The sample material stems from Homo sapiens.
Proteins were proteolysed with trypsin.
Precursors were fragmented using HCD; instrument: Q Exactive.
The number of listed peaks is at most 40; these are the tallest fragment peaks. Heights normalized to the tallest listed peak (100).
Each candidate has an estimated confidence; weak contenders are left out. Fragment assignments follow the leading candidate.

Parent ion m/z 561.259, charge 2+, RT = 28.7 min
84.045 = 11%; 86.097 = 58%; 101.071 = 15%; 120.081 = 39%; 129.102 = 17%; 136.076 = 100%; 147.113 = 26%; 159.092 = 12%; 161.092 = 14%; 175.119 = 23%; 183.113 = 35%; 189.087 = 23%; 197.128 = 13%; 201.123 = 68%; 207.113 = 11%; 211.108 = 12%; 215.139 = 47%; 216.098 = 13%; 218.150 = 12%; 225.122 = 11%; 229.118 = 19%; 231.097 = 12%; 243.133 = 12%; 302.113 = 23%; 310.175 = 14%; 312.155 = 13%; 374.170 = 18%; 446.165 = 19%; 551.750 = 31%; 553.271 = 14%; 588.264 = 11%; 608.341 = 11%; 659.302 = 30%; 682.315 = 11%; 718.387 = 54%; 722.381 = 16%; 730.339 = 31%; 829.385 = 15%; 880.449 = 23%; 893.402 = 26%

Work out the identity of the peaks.
84.05 -> Imm-E-H2O; 129.10 -> y1-H2O; 136.08 -> Imm-Y; 147.11 -> y1; 201.12 -> a2; 211.11 -> b2-H2O; 229.12 -> b2; 310.18 -> y2; 374.17 -> b3-H2O; 588.26 -> y4; 659.30 -> y5; 730.34 -> y6; 893.40 -> y7

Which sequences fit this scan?
EVYAADYYK - 99%

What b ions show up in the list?
b2.

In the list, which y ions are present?
y1, y2, y4, y5, y6 and y7.

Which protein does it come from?
Tyrosine-protein kinase transmembrane receptor ROR2 (ROR2, Q01974), residues 639 to 647.

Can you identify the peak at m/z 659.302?
m/z 659.302 is labelled y5, which refers to the last 5 residues (ADYYK), charge 1+.